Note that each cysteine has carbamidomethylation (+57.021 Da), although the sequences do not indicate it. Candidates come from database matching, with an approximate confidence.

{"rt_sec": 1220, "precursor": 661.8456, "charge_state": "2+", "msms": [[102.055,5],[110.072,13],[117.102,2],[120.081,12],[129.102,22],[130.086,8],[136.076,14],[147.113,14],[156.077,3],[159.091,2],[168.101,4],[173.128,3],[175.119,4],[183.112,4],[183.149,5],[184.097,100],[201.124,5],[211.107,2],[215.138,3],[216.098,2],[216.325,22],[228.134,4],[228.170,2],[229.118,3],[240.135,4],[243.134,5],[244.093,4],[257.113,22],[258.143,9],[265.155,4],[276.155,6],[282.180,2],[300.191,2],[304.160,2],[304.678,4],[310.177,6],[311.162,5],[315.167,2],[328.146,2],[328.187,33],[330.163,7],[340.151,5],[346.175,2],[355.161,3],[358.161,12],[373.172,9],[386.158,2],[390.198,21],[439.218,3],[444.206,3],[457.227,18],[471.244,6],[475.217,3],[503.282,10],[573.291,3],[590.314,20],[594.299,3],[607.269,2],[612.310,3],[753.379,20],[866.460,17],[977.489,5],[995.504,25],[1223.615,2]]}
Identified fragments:
  147.11 y1 +K
  276.16 y2 +E
  390.20 y3 +N
  503.28 y4 +L
  590.31 y5 +S
  753.38 y6 +Y
  866.46 y7 +L
  995.50 y8 +E
  1223.62 y9 +K[Succinyl]
  612.31 y9++
  328.19 b2 +VK[Succinyl]
  457.23 b3 +E
  129.10 y1-H2O
  130.09 y1-NH3
  258.14 y2-H2O
  373.17 y3-NH3
  573.29 y5-NH3
  977.49 y8-H2O
  310.18 b2-H2O
  311.16 b2-NH3
  439.22 b3-H2O
  300.19 a2
  173.13 int(SL-CO)
  183.11 int(SL-H2O)
  201.12 int(SL)
  215.14 int(EL-CO)
  216.10 int(NE-CO)
  228.13 int(LN)
  243.13 int(EL)
  244.09 int(NE)
  315.17 int(SLN)
  330.16 int(K[Succinyl]E-CO)
  340.15 int(K[Succinyl]E-H2O)
  358.16 int(K[Succinyl]E)
  444.21 int(SLNE)
  471.24 int(K[Succinyl]EL)
  102.06 imm. E
  136.08 imm. Y
Leading candidate: VK[Succinyl]ELYSLNEK
Conf.: very high, 99%
Intensity explained: 60%
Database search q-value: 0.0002
Observed mass: 1321.677 Da
Order not shown by the fragments: none

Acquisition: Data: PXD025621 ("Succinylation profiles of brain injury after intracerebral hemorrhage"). The sample material stems from Mus musculus. Conditions of this sample: strain: C57BL/6; material: brain tissue; treatment: sham (saline injection); time: 3 days after surgery; extract: succinyllysine-enriched peptides. Cleavage enzyme: trypsin. Data were collected with HCD fragmentation on Q Exactive HF.